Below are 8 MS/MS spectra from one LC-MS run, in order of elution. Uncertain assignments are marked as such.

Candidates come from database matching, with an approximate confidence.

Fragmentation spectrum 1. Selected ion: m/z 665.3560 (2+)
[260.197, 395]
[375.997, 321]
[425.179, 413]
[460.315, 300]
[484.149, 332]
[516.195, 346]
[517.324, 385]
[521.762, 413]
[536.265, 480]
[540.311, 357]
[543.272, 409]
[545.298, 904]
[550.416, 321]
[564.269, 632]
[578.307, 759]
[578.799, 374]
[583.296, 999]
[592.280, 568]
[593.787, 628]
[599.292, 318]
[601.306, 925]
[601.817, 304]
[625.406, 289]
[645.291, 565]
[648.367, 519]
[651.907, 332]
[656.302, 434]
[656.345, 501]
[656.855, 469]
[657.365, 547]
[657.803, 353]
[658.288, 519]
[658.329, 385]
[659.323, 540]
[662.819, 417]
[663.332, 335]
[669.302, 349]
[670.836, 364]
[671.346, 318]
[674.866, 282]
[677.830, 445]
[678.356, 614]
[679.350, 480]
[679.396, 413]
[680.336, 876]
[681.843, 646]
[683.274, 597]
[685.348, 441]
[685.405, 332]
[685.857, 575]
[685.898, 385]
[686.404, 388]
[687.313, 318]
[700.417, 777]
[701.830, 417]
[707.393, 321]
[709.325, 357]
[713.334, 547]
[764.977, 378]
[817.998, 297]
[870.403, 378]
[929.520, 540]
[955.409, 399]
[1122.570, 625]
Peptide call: REDDKPETVIK (strong, 90%)
Mods: none
Annotation: [(260.20, "y2"), (460.32, "y4"), (516.20, "b4"), (578.31, "y10-H2O^2"), (578.80, "y10-NH3^2"), (583.30, "b10-H2O^2"), (656.35, "prec-H2O^2"), (686.40, "y6"), (870.40, "b7"), (929.52, "y8")]

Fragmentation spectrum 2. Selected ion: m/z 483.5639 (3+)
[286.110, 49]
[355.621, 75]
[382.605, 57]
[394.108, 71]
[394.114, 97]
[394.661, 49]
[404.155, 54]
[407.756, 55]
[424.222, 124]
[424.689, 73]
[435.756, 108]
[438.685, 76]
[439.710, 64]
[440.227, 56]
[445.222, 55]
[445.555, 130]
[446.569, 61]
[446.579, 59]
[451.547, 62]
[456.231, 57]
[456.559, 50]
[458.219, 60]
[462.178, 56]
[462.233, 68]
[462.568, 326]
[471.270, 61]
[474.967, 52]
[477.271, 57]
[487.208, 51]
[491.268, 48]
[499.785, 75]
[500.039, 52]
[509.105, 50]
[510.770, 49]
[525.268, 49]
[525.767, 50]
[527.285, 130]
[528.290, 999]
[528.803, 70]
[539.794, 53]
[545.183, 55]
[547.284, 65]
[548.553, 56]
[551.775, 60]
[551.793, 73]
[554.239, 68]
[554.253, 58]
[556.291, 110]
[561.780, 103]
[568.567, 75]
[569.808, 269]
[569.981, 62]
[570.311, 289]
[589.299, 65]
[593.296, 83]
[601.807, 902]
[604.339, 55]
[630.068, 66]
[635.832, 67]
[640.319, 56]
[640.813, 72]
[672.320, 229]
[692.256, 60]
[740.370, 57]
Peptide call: DMM[Oxidation]GQLRAPSNGR (strong, 90%)
Mods: oxidation on M3
Annotation: [(394.11, "b3"), (424.69, "b7^2"), (435.76, "y8^2"), (445.22, "y12^3"), (462.23, "prec-CH4SO^3"), (491.27, "y9-NH3^2"), (499.79, "y9^2"), (528.29, "y10^2"), (569.81, "y11-CH4SO^2"), (570.31, "y11-CH4SO^2 13C"), (593.30, "y11-NH3^2"), (601.81, "y11^2"), (740.37, "y7-NH3")]

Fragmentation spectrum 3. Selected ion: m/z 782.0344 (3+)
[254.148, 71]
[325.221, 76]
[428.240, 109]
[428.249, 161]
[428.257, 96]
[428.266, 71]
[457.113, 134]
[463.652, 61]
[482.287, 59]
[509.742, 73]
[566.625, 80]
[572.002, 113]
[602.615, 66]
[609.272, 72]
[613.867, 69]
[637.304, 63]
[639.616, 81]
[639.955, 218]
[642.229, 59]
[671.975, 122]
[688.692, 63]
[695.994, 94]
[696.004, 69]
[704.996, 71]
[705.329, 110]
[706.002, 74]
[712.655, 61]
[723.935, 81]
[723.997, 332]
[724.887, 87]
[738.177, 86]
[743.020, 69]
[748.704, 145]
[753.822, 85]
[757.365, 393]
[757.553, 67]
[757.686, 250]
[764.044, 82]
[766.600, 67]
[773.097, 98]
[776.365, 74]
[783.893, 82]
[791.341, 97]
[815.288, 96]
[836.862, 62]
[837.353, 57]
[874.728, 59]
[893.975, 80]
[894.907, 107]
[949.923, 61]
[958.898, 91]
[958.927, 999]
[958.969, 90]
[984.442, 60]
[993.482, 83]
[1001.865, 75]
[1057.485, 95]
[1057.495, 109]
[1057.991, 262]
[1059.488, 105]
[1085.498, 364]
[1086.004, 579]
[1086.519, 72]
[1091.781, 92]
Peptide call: SGASDTPHHQSPSSESPVQPVGVG (weak, 60%)
Annotation: [(254.15, "PVG internal"), (428.25, "y5"), (776.37, "prec-NH3^3"), (836.86, "b17-NH3^2"), (894.91, "b18^2"), (949.92, "b19-H2O^2"), (958.93, "b19^2"), (1085.50, "b22^2"), (1086.00, "b22^2 13C")]

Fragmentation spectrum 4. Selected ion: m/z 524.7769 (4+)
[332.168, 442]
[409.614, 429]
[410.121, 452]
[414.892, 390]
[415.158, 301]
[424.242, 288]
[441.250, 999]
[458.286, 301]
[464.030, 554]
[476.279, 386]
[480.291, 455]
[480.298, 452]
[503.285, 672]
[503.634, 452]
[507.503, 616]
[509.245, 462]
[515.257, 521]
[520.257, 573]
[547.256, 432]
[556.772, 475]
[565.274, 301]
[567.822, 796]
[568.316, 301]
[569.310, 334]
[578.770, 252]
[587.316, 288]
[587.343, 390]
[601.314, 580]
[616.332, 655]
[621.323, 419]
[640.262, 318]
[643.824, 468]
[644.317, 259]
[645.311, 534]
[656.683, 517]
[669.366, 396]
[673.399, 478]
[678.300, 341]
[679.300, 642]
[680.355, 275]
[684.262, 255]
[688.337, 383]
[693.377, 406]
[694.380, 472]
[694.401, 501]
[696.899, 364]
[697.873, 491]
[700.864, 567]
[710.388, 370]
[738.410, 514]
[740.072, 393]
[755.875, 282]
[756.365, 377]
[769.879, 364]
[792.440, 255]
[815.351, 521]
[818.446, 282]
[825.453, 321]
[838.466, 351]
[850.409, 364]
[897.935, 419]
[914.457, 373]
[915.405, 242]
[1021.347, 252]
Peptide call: QRVGQQLEKTLHMYDHL (very strong, 99%)
Mods: none
Annotation: [(441.25, "b4"), (515.26, "y8^2"), (547.26, "y4"), (569.31, "b5"), (643.82, "y10^2"), (656.68, "y16^3"), (678.30, "y5"), (680.36, "b6-NH3"), (755.88, "y12-NH3^2"), (792.44, "b7-H2O"), (815.35, "y6"), (897.94, "y15-NH3^2"), (914.46, "b15^2")]

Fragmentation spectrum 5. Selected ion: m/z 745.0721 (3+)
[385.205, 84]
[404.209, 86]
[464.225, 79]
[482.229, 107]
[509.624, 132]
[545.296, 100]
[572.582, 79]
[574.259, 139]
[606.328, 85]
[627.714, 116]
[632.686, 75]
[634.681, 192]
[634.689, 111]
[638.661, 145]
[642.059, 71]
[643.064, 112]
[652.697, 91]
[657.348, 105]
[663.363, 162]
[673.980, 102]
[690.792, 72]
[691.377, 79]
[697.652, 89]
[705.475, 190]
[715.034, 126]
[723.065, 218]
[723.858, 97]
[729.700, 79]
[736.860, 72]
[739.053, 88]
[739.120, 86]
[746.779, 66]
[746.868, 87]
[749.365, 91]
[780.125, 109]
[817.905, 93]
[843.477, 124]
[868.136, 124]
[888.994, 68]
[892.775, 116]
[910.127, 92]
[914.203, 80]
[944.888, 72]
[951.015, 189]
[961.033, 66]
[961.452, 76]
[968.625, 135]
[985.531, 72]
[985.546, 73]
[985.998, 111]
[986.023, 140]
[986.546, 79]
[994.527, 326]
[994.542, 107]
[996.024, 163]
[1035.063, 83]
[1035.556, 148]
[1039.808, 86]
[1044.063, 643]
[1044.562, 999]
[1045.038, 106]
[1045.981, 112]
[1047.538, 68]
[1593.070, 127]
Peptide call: DPTSVTLKPMEIRTFLASVQ (weak, 60%)
Annotation: [(385.21, "PTSV internal"), (404.21, "y4"), (482.23, "b5-H2O"), (739.05, "prec-H2O^3"), (951.02, "b17^2"), (985.53, "b18-H2O^2"), (986.02, "b18-NH3^2"), (994.53, "b18^2"), (1035.06, "b19-H2O^2"), (1035.56, "b19-NH3^2"), (1044.06, "b19^2"), (1044.56, "b19^2 13C")]

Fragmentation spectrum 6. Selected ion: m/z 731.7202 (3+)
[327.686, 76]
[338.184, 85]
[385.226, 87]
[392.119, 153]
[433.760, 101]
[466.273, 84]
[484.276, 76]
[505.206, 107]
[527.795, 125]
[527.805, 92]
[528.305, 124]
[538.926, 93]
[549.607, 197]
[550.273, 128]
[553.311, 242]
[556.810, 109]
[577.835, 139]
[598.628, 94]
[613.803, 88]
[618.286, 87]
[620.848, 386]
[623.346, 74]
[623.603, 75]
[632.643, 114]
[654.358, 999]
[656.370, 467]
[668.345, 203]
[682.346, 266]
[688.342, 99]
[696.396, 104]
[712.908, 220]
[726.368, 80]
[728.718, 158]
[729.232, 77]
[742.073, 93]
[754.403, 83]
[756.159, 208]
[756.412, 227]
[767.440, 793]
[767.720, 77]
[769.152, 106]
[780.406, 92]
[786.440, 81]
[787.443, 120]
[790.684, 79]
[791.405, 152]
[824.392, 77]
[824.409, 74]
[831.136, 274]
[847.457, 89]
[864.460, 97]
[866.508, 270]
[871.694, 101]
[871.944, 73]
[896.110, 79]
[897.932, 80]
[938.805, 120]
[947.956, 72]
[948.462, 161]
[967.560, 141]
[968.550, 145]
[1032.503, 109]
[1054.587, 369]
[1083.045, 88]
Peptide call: KAYKYIVTCAVVQRSPYGF (strong, 90%)
Mods: none
Annotation: [(327.69, "b5^2"), (433.76, "b7^2"), (484.28, "b8^2"), (613.80, "y11^2"), (620.85, "b11^2"), (654.36, "b5"), (726.37, "y6"), (767.44, "b6"), (847.46, "b15-NH3^2"), (866.51, "b7"), (967.56, "b8")]

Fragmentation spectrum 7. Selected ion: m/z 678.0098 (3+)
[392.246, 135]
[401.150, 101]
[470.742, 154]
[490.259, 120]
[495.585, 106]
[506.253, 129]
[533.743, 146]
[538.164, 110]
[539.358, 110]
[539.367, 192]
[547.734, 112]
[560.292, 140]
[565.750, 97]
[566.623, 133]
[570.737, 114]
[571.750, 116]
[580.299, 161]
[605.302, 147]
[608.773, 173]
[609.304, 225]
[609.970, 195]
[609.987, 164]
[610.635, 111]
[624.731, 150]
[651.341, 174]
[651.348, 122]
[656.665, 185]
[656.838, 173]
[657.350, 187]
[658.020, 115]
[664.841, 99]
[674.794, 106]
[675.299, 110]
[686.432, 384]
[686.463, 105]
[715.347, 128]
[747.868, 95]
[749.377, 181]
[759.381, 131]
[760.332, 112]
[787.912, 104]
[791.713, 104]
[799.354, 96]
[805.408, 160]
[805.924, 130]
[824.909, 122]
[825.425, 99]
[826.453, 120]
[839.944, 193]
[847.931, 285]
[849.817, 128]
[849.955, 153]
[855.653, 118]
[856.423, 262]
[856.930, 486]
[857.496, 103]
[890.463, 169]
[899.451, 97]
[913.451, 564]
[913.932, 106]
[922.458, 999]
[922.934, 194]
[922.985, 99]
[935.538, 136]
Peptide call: GRLLVFPM[Oxidation]DGSHWLSMLG (moderate, 75%); alternatively GRLLVFPMDGSHWLSM[Oxidation]LG (very weak, 15%)
These differ only in where the modification sits.
Annotation (top candidate): [(392.25, "b7^2"), (539.37, "b5"), (686.43, "b6"), (747.87, "b13-H2O^2"), (847.93, "b15-H2O^2"), (856.93, "b15^2"), (913.45, "b16-H2O^2"), (913.93, "b16-NH3^2"), (922.46, "b16^2")]

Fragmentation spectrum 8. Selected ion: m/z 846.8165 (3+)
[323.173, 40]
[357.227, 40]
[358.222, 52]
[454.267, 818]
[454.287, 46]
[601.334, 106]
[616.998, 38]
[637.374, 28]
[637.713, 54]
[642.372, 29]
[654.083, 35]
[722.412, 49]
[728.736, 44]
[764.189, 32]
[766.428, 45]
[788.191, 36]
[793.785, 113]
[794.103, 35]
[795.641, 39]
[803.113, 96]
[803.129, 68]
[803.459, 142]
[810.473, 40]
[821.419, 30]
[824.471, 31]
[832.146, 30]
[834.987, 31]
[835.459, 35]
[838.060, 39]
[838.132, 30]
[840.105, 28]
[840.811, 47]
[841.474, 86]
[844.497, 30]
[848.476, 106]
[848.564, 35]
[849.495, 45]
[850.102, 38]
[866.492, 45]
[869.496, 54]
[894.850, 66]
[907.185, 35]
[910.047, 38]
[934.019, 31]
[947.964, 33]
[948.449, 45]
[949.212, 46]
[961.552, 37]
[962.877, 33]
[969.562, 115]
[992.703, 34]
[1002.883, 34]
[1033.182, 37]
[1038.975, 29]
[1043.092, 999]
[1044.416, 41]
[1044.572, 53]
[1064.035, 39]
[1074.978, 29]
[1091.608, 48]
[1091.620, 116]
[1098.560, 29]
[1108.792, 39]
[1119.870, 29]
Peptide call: VAQDTKNILEKILRDSIFPPQI (weak, 60%)
Annotation: [(323.17, "PPQ internal"), (454.27, "y4"), (601.33, "y5"), (803.46, "b14-NH3^2"), (834.99, "y14^2"), (840.81, "prec-H2O^3"), (869.50, "b15^2"), (969.56, "b17^2"), (1043.09, "b18^2"), (1091.62, "b19^2")]

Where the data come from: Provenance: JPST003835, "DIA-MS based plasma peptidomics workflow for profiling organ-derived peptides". This one is from Mus musculus. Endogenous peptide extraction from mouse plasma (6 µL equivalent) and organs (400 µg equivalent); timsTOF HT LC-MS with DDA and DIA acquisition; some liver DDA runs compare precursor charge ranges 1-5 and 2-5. Sample conditions: material: liver; extract: endogenous peptide extract. No enzymatic digestion preceded the measurement of these peptides. Instrument for these spectra: timsTOF HT.